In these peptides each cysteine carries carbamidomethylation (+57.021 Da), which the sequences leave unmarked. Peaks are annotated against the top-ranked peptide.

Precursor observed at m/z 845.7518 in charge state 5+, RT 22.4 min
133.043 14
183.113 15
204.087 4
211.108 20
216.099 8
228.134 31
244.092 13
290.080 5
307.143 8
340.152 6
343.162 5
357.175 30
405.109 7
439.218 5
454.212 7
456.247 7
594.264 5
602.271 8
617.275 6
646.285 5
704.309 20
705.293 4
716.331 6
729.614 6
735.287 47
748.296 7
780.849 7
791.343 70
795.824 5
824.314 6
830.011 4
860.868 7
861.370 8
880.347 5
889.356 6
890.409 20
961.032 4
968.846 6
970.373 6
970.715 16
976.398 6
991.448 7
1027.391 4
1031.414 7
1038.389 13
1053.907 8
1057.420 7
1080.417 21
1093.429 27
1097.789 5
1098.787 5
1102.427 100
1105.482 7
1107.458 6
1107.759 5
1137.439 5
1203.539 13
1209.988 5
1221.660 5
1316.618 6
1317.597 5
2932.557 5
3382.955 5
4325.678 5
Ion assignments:
mz,ion
133.043,imm(C(cam))
211.108,b2-NH3
216.099,int SQ
228.134,b2
244.092,int NE
290.080,int CE
307.143,y2
340.152,b3-NH3
343.162,int NEV
357.175,b3
405.109,int CED
439.218,b4-NH3
454.212,y3
456.247,b4
602.271,b10++
617.275,y4
704.309,y5
716.331,b12++
780.849,b13++
791.343,y6
824.314,y14++
860.868,b14++
861.370,b14++ isotope
890.409,y7
968.846,y16++
991.448,y8
1053.907,y18++
1093.429,y19-H2O++
1102.427,y19++
1105.482,y9
1203.539,b10
1316.618,b11
Peptide: LNEVSQKCEDIDECSTIPGICEGGECTNTVSSYFCK + a calcium ion in place of two protons (+37.947 Da) (site open)
Confidence in the match: probable, 90%
Protein match: Fibrillin-1 (FBN1, P35555)
Residues: 279-314
Protein's organism: Homo sapiens

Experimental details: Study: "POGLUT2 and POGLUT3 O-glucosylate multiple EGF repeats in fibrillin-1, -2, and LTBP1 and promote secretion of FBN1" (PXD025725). The sample was sourced from Homo sapiens. Proteins were proteolysed with trypsin. Which instrument and fragmentation? Q Exactive and HCD.